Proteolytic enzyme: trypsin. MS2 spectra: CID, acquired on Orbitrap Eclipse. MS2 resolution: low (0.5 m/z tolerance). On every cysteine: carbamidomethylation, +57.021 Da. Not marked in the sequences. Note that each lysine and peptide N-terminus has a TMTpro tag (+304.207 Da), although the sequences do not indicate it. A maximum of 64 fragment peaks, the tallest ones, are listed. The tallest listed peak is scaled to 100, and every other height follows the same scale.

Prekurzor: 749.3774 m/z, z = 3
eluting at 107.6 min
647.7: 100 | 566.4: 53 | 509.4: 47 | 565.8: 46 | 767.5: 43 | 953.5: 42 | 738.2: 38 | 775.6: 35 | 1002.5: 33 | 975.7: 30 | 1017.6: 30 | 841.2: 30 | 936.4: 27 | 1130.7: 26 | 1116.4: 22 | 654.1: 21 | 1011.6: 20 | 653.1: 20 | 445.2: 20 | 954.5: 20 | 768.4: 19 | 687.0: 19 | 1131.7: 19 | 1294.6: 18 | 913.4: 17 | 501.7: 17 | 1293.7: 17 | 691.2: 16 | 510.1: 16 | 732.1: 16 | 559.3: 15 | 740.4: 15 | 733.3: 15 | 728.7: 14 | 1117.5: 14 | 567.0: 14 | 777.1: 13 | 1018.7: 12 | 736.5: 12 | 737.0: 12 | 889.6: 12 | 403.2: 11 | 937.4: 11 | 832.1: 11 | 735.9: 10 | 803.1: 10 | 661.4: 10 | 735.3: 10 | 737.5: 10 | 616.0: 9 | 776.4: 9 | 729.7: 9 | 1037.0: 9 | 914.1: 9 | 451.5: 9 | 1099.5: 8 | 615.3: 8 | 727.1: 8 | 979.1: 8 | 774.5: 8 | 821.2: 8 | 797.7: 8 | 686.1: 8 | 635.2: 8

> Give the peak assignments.
y3 +NNR at 403.2; y4 +Y at 566.4; y5 +S at 653.1; y6 +N at 767.5; y7 +W at 953.5; y8 +Y at 1116.4; y9++ +L at 615.3; y11++ +IE at 736.5; b3 +NLE at 661.4; b4 +N at 775.6; b6 +IE at 1017.6; b6++ at 509.4; b7 +L at 1130.7; b7++ at 565.8; b8 +Y at 1293.7; b8++ at 647.7; b9++ +W at 740.4; b10++ +N at 797.7; b11++ +S at 841.2; y5-H2O at 635.2; b11-H2O++ at 832.1; y6 13C at 768.4; b4 13C at 776.4; y7 13C at 954.5; b6 13C at 1018.7; y8 13C at 1117.5; b7 13C at 1131.7

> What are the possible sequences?
NLENIELYWNSYNNR
Chance of being right: 0.99

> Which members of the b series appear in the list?
b3, b4, b6, b7, b8, b9, b10 and b11.

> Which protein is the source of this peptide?
Protein NDRG2 (Ndrg2, Q9QYG0), residues 226 to 240.